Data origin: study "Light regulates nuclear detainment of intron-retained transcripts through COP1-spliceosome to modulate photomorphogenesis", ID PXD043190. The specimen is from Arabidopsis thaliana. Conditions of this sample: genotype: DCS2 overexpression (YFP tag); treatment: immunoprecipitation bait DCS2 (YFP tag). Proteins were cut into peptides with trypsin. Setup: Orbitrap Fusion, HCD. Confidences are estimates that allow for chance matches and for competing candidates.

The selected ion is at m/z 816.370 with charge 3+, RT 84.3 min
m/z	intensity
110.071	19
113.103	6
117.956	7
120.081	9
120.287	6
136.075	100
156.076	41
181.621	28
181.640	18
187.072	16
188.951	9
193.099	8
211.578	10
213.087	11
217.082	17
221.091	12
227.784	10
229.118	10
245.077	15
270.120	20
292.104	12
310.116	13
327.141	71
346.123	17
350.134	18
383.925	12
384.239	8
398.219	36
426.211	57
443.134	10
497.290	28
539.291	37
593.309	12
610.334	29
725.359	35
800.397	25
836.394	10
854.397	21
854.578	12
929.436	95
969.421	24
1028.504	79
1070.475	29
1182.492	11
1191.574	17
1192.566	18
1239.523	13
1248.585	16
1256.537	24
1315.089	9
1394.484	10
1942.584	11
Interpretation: FIHVSTDEVYGETDEDALVGNH - 99%
Calculated monoisotopic mass: 2446.0925 Da | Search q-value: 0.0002 | Organism: Arabidopsis thaliana | Precursor neutral mass: 2446.088 Da | Peptide ends: one end was not made by the enzyme
Annotation: 156.076 [y1]; 270.120 [y2]; 327.141 [y3]; 426.211 [y4]; 539.291 [y5]; 610.334 [y6]; 725.359 [y7]; 854.397 [y8]; 969.421 [y9]; 1070.475 [y10]; 1256.537 [y12]; 398.219 [b3]; 497.290 [b4]; 800.397 [b7]; 929.436 [b8]; 1028.504 [b9]; 1191.574 [b10]; 1248.585 [b11]; 310.116 [y3-NH3]; 593.309 [y6-NH3]; 836.394 [y8-H2O]; 1182.492 [y11-NH3]; 1239.523 [y12-NH3]; 187.072 [int(GE)]; 193.099 [int(YG-CO)]; 217.082 [int(TD)]; 221.091 [int(YG)]; 229.118 [int(EV)]; 245.077 [int(DE)]; 346.123 [int(TDE)]; 350.134 [int(YGE)]; 110.071 [imm. H]; 120.081 [imm. F]; 136.075 [imm. Y]